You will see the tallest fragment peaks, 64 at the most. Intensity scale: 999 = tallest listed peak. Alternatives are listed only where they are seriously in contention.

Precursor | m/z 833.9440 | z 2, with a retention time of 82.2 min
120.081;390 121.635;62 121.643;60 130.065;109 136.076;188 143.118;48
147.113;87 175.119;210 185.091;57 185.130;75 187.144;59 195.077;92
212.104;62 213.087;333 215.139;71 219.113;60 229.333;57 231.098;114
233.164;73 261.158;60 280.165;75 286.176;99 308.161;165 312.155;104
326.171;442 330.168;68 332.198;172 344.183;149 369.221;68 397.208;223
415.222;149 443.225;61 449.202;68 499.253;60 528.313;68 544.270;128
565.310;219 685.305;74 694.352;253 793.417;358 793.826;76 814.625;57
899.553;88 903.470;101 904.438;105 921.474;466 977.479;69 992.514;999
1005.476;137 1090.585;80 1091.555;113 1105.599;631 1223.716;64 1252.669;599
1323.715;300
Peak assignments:
175.119 → y1 +R
565.310 → y4 +YNL
694.352 → y5 +E
793.417 → y6 +V
921.474 → y7 +Q
992.514 → y8 +A
1105.599 → y9 +L
1252.669 → y10 +F
1323.715 → y11 +A
231.098 → b2 +ET
344.183 → b3 +L
415.222 → b4 +A
903.470 → y7-H2O
213.087 → b2-H2O
326.171 → b3-H2O
397.208 → b4-H2O
544.270 → b5-H2O
185.130 → int LA
187.144 → int TL-CO
215.139 → int TL
219.113 → int AF
233.164 → int FL-CO
261.158 → int FL
286.176 → int TLA
332.198 → int LAF
120.081 → immonium F
136.076 → immonium Y
Top hit: ETLAFLAQVEYNLR, secure, 99%
Molecular formula: C76H119N19O23 | Calculated mass: 1665.8726 Da | Share of listed intensity explained: 76% | Backbone bonds with an ion: 10 of 13 | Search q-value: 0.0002 | Source protein: Nephrocystin 3-like N-terminal domain-containing protein (ASPBRDRAFT_211648, A0A1L9U3L0) | Protein positions: 1579-1592 | Protein's organism: Aspergillus brasiliensis | Precursor neutral mass: 1665.873 Da

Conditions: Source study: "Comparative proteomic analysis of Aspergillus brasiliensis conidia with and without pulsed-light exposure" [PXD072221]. The sample analysed here came from Aspergillus brasiliensis CBS 101740. Recorded for this sample: strain: CBS 101740; material: conidia; treatment: pulsed light; dose: 1.24 J/cm2. Digest: trypsin. Note that the instrument was Q Exactive HF.